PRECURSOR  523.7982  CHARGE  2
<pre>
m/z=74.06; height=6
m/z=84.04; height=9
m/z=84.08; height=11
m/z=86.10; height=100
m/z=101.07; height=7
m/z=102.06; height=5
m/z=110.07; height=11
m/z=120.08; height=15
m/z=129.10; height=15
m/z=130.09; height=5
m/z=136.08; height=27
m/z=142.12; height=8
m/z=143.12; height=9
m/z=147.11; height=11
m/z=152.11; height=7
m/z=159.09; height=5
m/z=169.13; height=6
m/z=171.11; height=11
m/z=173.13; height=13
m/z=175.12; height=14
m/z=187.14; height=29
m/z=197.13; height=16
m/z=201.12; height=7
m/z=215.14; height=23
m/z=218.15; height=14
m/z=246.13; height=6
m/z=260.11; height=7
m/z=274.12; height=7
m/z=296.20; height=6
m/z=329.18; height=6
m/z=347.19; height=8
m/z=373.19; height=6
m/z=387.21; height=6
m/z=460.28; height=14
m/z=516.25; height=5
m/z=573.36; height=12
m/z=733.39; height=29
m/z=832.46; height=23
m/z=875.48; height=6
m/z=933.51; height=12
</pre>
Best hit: LTVC[+57.0215]ILEAK
Match probability: 99%
Could also be: n/a
Mods: carbamidomethylation on C4 | Chemical formula: C46H83N11O14S | Cleavages seen: 8 of 8 | Source protein: Synaptotagmin-2 (Syt2, P46097) | Taxon: Mus musculus | Observed mass: 1045.582 Da | Order not shown by the fragments: none
Interpreted peaks: imm(L/I) 86.10, y6 733.39, a2 187.14, b2 215.14, y7 832.46, b2-H2O 197.13, y1-H2O 129.10, y4 460.28, y2 218.15, y8 933.51, y5 573.36, y1 147.11, imm(K-NH3) 84.08, imm(E-H2O) 84.04, y3 347.19, internal VC[+57.0215] 260.11, internal C[+57.0215]I 274.12, y2-NH3 201.12, y3-H2O 329.18, internal C[+57.0215]IL 387.21, b3-H2O 296.20, imm(T) 74.06, internal C[+57.0215]I-CO 246.13, internal VC[+57.0215]I 373.19, imm(E) 102.06, internal C[+57.0215]ILE 516.25, y1-NH3 130.09

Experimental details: Sample origin: Mus musculus. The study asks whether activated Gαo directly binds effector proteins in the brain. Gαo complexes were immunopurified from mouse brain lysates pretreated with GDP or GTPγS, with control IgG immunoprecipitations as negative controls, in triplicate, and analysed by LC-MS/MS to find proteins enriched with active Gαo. Sample conditions: material: whole brain lysate immunoprecipitate; treatment: anti-Gαo IP, GDP; dose: 100 µM nucleotide; extract: gel plug in-gel tryptic digest. Proteolytic enzyme: trypsin. Instrument for these spectra: Q Exactive Plus.